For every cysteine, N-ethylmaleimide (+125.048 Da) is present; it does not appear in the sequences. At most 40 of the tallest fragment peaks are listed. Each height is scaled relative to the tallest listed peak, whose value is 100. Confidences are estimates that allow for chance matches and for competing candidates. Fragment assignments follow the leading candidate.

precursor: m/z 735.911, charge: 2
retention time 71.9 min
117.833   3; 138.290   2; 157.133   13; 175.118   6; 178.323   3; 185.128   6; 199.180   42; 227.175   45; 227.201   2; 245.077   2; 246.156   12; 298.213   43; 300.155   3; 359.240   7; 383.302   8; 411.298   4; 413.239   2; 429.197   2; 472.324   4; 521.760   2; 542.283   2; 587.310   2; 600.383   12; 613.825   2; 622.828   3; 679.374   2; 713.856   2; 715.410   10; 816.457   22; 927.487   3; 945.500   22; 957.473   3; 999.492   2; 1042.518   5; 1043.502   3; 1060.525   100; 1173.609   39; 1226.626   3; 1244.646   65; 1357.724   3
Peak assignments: 175.12 is y1 +R | 246.16 is y2 +A | 359.24 is y3 +I | 472.32 is y4 +L | 600.38 is y5 +Q | 715.41 is y6 +D | 816.46 is y7 +T | 945.50 is y8 +E | 1060.53 is y9 +D | 1173.61 is y10 +I | 587.31 is y10^2+ | 1244.65 is y11 +A | 622.83 is y11^2+ | 1357.72 is y12 +L | 679.37 is y12^2+ | 227.18 is b2 +LL | 298.21 is b3 +A | 411.30 is b4 +I | 999.49 is b9 | 927.49 is y8-H2O | 1042.52 is y9-H2O | 1043.50 is y9-NH3 | 521.76 is y9-H2O^2+ | 613.83 is y11-H2O^2+ | 199.18 is a2 | 383.30 is a4 | 157.13 is LA-CO internal | 185.13 is LA internal | 245.08 is DE internal | 300.16 is AID internal | 413.24 is LAID internal | 429.20 is AIDE internal
Proposed peptide: LLAIDETDQLIAR
Conf.: 99%
Competing matches: n/a
PTMs: none
Bonds covered: 12 of 12
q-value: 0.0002
Precursor neutral mass: 1469.807 Da
Order not fixed by the main ion series: none

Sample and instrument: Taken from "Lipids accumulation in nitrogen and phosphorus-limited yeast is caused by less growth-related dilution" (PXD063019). Species listed for the study: Yarrowia lipolytica and Rhodotorula toruloides. The sample: strain: IFO0880; material: cells; method: label-free data-dependent acquisition, Orbitrap Fusion Lumos. Digestion protease: trypsin. MS2 fragmentation method: HCD.